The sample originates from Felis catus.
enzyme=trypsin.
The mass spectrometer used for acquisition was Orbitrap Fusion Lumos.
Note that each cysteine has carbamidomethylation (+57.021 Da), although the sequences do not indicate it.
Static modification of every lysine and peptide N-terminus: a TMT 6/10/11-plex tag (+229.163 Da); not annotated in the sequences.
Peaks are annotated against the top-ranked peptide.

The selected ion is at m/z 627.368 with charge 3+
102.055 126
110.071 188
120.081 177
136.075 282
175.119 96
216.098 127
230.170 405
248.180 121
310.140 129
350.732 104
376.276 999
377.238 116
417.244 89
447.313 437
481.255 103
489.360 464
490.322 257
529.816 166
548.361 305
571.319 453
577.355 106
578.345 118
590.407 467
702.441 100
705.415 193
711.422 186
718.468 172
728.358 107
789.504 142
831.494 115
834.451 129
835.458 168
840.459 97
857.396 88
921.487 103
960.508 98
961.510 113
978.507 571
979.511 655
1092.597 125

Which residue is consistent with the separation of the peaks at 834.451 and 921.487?
They sit 87.036 apart, and that matches serine (S) (residue mass 87.032).

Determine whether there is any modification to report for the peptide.
No modifications to list.

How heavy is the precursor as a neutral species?
Neutral mass: 1879.082 Da; formula: (m/z − 1.00728) × 3.

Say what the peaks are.
ion	m/z
immonium E	102.055
immonium F	120.081
internal SQ	216.098
whole tag	230.170
y4-H2O^2	350.732
y1	376.276
b1	377.238
y2	489.360
b2	490.322
b3	577.355
y3	590.407
b4	705.415
y4	718.468
y5	789.504
b5	834.451
b6	921.487
b7	978.507
b7 M+1	979.511

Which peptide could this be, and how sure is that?
FLSQESGIAQTLK
P(correct): 99%